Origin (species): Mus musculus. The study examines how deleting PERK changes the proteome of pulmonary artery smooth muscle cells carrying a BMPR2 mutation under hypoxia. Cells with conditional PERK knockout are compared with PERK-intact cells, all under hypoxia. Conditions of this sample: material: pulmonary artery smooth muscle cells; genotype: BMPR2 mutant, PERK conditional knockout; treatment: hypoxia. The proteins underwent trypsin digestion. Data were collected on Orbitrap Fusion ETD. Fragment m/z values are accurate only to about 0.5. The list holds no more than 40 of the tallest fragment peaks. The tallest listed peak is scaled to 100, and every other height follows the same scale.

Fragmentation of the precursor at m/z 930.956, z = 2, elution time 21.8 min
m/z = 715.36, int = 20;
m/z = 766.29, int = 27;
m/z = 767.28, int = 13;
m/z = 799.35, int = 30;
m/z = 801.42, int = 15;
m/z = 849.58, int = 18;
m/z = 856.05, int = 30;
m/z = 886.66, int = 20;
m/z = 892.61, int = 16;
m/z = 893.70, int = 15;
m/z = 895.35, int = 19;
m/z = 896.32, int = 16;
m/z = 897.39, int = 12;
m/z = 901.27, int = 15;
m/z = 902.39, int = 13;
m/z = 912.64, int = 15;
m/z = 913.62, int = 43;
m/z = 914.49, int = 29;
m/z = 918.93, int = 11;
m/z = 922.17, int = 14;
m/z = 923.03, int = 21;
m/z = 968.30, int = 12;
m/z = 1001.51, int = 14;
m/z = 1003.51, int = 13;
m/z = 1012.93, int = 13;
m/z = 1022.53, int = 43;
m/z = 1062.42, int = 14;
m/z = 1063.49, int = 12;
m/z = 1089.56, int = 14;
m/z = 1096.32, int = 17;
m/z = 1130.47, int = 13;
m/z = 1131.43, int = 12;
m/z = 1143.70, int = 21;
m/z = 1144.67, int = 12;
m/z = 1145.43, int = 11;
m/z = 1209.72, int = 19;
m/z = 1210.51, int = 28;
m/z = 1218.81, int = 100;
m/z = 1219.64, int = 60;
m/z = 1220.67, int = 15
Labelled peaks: 799.35 [y6]; 1001.51 [y8 +SD]; 1130.47 [y9 +E]; 1062.42 [b9]; 922.17 [p-H2O(2+)]; 1131.43 [y9 M+1]
Possible identities:
#1 NKFNQVESDKLHMDR: highly likely
Matched intensity: 11% | Cleavages seen: 3 of 14 | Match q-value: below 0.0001 | Source protein: Polypeptide N-acetylgalactosaminyltransferase 2 (Galnt2, Q6PB93) | Location: 101-115 | Observed mass: 1859.897 Da